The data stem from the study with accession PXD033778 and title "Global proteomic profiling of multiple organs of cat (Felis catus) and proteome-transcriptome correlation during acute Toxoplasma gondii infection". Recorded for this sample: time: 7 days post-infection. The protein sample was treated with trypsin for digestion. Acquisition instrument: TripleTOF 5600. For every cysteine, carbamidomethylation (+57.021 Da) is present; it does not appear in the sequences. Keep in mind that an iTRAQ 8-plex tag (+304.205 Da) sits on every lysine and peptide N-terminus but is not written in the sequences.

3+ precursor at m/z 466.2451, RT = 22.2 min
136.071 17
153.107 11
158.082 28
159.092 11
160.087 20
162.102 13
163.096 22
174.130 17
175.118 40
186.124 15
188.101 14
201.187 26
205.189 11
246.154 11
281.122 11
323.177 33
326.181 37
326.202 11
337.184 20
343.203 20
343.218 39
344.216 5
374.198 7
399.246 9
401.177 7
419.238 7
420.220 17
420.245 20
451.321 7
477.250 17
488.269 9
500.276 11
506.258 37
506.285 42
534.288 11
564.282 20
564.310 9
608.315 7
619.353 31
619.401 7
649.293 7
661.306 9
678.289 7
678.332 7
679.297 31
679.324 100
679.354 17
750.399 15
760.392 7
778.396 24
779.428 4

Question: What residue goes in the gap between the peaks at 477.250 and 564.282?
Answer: Between the peaks lies a gap of 87.032, matching serine (S), for which the residue mass is 87.032.

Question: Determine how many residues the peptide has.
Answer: Residues: 10.

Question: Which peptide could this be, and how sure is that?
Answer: DGSDVIYPAR (99%)

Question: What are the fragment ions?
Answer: 679.324 [b4]; 175.118 [y1]; 326.181 [y3-NH3]; 619.353 [y5]; 778.396 [b5]; 420.245 [b1]; 564.282 [b3]; 343.203 [y3]; 477.250 [b2]; 246.154 [y2]; 661.306 [b4-H2O]; 760.392 [b5-H2O]